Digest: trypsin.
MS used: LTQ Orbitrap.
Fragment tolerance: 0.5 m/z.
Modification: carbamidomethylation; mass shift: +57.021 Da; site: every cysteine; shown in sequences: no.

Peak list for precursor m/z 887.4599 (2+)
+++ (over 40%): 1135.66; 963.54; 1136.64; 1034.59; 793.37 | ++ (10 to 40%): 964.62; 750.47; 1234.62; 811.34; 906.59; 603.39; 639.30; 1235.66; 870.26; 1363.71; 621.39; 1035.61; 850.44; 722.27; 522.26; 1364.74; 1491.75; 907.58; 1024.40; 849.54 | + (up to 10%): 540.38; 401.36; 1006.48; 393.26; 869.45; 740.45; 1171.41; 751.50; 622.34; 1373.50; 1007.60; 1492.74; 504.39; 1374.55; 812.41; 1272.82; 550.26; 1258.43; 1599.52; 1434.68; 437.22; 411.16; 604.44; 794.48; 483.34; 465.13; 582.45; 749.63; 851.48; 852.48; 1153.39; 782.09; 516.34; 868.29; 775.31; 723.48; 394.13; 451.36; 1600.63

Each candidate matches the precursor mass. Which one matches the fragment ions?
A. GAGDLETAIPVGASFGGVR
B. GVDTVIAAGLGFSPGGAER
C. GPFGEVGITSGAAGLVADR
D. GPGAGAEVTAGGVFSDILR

GPGAGAEVTAGGVFSDILR, labeled D.

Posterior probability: 0.99
Ions assigned: b6-H2O 393.26; y3 401.36; b6 411.16; y4 516.34; b7-H2O 522.26; b7 540.38; y5 603.39; y5 isotope 604.44; b8-H2O 621.39; b8 639.30; b9-H2O 722.27; b9 740.45; y6 750.47; y6 isotope 751.50; y16++ 782.09; b10-H2O 793.37; b10-H2O isotope 794.48; b10 811.34; b10 isotope 812.41; y7 849.54; b11-H2O 850.44; b11-H2O isotope 851.48; b11 868.29; y8 906.59; y8 isotope 907.58; y9 963.54; y9 isotope 964.62; b13-H2O 1006.48; b13-H2O isotope 1007.60; b13 1024.40; y10 1034.59; y10 isotope 1035.61; y11 1135.66; y11 isotope 1136.64; y12 1234.62; y12 isotope 1235.66; y13 1363.71; y13 isotope 1364.74; b16 1373.50; b16 isotope 1374.55; y14 1434.68; y15 1491.75; y15 isotope 1492.74